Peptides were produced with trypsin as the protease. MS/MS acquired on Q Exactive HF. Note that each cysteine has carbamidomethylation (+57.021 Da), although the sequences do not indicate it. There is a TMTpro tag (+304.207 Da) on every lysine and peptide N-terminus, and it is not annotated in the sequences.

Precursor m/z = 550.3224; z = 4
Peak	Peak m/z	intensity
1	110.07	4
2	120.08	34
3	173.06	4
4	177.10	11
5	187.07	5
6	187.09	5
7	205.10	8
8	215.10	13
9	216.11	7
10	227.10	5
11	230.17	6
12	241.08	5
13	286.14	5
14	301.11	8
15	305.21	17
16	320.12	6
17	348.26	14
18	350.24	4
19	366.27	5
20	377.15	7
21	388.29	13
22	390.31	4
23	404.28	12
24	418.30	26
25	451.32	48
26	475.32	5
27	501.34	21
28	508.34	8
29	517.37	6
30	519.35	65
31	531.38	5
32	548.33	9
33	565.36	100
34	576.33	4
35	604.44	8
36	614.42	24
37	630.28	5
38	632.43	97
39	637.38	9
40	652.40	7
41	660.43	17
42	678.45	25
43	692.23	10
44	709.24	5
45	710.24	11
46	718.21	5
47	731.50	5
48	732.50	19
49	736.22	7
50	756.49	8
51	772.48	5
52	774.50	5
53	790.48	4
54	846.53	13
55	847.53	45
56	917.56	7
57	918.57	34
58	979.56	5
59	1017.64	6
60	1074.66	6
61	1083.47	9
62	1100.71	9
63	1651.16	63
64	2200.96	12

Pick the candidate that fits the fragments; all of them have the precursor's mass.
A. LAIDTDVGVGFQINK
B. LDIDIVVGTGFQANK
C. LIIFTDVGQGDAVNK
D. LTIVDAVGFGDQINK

Best fit: D

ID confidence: 99%
Identified fragments: {"120.08": "F immonium", "173.06": "int. GD", "177.10": "int. GF-CO", "187.07": "int. DA", "205.10": "int. GF", "215.10": "int. VD", "286.14": "int. VDA", "301.11": "int. GDQ", "305.21": "intact tag", "320.12": "int. FGD", "377.15": "int. GFGD", "390.31": "a1", "418.30": "b1", "451.32": "y1", "501.34": "b2-H2O", "519.35": "b2", "548.33": "y2-NH3", "565.36": "y2", "604.44": "a3", "614.42": "b3-H2O", "632.43": "b3", "678.45": "y3", "731.50": "b4", "846.53": "b5", "917.56": "b6"}